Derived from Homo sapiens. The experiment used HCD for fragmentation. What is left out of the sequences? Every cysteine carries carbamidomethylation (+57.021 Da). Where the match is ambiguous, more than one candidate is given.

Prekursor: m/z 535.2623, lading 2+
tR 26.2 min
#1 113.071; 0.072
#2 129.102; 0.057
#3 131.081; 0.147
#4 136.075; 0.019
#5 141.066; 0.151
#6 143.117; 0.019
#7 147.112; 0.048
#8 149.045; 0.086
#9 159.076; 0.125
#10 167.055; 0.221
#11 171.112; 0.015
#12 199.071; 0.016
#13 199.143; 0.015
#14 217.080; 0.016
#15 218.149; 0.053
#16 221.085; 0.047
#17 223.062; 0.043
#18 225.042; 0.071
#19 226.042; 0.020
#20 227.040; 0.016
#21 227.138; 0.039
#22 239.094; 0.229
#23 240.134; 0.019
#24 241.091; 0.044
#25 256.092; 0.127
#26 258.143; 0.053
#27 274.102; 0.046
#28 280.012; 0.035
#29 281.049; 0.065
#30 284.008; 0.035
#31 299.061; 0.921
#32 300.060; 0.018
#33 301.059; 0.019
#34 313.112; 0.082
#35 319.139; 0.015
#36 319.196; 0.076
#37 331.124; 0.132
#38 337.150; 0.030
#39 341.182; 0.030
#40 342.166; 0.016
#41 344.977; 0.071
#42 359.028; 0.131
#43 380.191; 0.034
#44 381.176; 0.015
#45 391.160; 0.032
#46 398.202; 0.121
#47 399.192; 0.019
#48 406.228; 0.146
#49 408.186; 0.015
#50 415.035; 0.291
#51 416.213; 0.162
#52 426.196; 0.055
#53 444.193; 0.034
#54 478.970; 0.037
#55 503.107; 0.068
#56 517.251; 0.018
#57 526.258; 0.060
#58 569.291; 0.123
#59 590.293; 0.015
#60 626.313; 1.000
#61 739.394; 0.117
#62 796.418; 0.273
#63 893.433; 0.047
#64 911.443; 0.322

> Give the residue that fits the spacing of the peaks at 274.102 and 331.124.
The gap comes to 57.022. The residue that fits is glycine (G), residue mass 57.021.

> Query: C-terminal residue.
K, that is, lysine.

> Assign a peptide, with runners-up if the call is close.
GTDGIGYSTAK (99%)

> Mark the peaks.
626.313: y6, 911.443: y9, 796.418: y8, 141.066: b2-H2O, 131.081: a2, 406.228: y4, 331.124: b4, 256.092: b3-H2O, 159.076: b2, 569.291: y5, 739.394: y7, 313.112: b4-H2O, 319.196: y3, 526.258: parent-H2O²⁺, 129.102: y1-H2O, 426.196: b5-H2O, 218.149: y2, 147.112: y1, 893.433: y9-H2O, 274.102: b3, 143.117: internal GI-CO, 136.075: imm Y, 217.080: internal TD, 199.071: internal TD-H2O, 171.112: internal GI